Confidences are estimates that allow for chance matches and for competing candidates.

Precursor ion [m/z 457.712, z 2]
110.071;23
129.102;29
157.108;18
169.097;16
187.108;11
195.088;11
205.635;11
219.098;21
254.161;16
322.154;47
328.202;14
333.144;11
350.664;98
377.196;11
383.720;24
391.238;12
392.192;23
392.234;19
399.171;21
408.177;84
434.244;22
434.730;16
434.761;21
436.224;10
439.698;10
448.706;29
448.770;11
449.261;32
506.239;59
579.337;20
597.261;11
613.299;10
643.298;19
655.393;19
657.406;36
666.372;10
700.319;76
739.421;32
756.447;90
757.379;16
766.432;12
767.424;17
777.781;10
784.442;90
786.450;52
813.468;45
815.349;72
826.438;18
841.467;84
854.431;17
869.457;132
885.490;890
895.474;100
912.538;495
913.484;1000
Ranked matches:
* VDGHERAM - 90%
Modified residues: none | Formula: C36H59N13O13S | Theoretical neutral mass: 913.4076 Da | Intensity explained: 13% | Cleavages seen: 5 of 7 | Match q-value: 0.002 | Species: Homo sapiens | Observed mass: 913.409 Da
What each peak is: 377.20 (y3); 506.24 (y4); 643.30 (y5); 322.15 (y5²⁺); 700.32 (y6); 350.66 (y6²⁺); 815.35 (y7); 408.18 (y7²⁺); 399.17 (y7-H2O²⁺); 187.11 (a2); 448.71 (parent-H2O²⁺); 110.07 (immonium H)

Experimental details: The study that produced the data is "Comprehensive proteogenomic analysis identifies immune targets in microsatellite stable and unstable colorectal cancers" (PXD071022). Material from Homo sapiens was analysed. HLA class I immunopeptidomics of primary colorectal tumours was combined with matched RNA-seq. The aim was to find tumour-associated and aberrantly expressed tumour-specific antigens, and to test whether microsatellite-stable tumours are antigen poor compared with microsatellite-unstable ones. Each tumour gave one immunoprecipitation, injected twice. Experimental condition: material: primary tumor tissue (large intestine); clinical group: colorectal adenocarcinoma; extract: HLA class I peptides (W6/32 immunoprecipitation). Take into account that no protease digestion was applied to these peptides. The mass spectrometer used for acquisition was Orbitrap Ascend.